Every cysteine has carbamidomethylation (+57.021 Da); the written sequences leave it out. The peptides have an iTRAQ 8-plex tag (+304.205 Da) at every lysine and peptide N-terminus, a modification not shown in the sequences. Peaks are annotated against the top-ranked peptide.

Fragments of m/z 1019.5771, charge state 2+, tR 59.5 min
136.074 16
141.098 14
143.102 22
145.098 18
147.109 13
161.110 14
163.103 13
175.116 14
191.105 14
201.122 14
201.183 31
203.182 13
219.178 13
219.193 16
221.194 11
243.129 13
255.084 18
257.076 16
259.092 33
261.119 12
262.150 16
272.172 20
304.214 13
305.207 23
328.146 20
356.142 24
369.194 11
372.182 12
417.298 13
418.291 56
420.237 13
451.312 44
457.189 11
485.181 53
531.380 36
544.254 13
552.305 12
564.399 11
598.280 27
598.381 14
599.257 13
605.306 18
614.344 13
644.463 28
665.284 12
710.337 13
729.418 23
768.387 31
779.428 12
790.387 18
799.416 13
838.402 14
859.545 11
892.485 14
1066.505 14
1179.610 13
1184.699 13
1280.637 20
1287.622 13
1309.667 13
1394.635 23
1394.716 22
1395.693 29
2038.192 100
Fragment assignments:
y1: 175.12
y2: 262.15
b1: 418.29
b2: 531.38
b3: 644.46
y7: 790.39
b5: 859.55
y9: 1066.51
y10: 1179.61
y11: 1280.64
y12: 1394.72
Likeliest peptide: LLINTLFEVVNSESR (confidence 99%)
Elemental formula: C84[13C]7H152N23[15N]O28; Calculated mass: 2037.1413 Da; Explained intensity: 20%; Bond coverage: 9 of 14; Order taken from the database: F7-E8, V9-E13

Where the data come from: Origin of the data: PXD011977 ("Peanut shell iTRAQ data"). Sample source (organism): Arachis hypogaea. Experimental condition: run type: fraction series; material: shell; extract: high-pH reversed-phase peptide fraction; itraq channels: mixed treatment conditions. Enzyme used for proteolysis: trypsin. The mass spectrometer used for acquisition was TripleTOF 5600.